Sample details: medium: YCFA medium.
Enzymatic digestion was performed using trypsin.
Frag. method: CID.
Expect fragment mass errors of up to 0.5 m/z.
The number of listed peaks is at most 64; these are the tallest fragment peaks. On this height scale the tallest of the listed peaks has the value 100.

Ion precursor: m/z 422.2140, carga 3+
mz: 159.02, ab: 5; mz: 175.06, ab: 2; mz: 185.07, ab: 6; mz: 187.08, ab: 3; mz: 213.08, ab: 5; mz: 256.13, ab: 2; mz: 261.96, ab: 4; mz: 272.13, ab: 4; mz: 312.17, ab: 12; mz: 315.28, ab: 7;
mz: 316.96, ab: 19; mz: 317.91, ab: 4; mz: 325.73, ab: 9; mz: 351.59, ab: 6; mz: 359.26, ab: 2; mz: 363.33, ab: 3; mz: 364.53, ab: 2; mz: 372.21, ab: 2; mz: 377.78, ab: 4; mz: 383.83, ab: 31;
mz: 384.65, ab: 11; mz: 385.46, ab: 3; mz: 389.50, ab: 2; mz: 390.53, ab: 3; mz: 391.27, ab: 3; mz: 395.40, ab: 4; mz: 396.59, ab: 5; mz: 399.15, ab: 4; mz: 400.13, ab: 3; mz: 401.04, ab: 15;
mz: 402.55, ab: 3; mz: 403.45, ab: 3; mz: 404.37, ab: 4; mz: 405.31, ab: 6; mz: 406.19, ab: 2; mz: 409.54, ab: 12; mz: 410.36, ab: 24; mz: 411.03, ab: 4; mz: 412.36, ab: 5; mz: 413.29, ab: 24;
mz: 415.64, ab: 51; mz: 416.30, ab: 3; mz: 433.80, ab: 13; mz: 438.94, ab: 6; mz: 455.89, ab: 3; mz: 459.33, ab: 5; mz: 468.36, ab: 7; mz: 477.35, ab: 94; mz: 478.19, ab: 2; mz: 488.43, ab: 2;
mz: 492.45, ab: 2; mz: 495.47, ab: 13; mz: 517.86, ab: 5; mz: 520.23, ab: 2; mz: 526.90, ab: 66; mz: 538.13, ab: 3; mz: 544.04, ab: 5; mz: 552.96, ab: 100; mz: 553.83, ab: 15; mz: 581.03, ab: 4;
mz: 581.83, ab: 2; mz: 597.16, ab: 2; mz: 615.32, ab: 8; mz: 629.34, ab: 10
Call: DPVSTDQHLPR
Match confidence: 0.99
Could also be: none in contention
Precursor mass error: -0.5 ppm
Bond coverage: 6 of 10
Taxon: Butyrivibrio fibrisolvens
Precursor neutral mass: 1263.620 Da
Residues whose order the peaks leave open: D1-P2, T5-D6, Q7-L9
Assignments: 477.35 y(8)^2+ | 526.90 y(9)^2+ | 433.80 y(7)^2+ | 312.17 b(3) | 325.73 y(5)^2+ | 615.32 b(6) | 213.08 b(2) | 399.15 b(4) | 272.13 y(2) | 175.06 y(1)